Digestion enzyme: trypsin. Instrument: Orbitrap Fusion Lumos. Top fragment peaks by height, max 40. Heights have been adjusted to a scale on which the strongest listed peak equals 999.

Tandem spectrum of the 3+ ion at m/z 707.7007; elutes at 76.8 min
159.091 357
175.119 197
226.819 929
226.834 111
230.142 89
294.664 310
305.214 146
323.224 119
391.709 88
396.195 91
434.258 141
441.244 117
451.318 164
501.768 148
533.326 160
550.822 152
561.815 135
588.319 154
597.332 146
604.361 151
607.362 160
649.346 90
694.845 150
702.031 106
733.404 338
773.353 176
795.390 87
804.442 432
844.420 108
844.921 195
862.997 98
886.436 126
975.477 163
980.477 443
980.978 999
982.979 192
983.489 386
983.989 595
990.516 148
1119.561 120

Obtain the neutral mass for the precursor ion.
2120.080 Da, found by subtracting 1.00728 from the m/z and multiplying the difference by 3.

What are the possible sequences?
[+304.2071]-EVAEAWEVLSDEQRR (almost certain)

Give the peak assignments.
y1 (175.12), y3 2+ (230.14), y4 (588.32), y4 2+ (294.66), y8 2+ (501.77), y11 2+ (694.85), y14 2+ (844.42), b1 (434.26), b2 (533.33), b3 (604.36), b4 (733.40), b5 (804.44), b6 (990.52), b7 (1119.56), y6-NH3 (773.35), y7-NH3 (886.44), p-NH3 3+ (702.03), immonium W (159.09), whole tag (305.21), y14 2+ iso1 (844.92)

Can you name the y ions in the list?
y1, y3, y4, y8, y11 and y14.

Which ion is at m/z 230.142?
It is y3 2+ at m/z 230.142: the last 3 residues (QRR), charge 2+.

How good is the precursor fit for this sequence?
The expected m/z is 707.7014, making the error -0.9 ppm.

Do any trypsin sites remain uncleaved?
Cleavage did not occur after R14; the total is 1.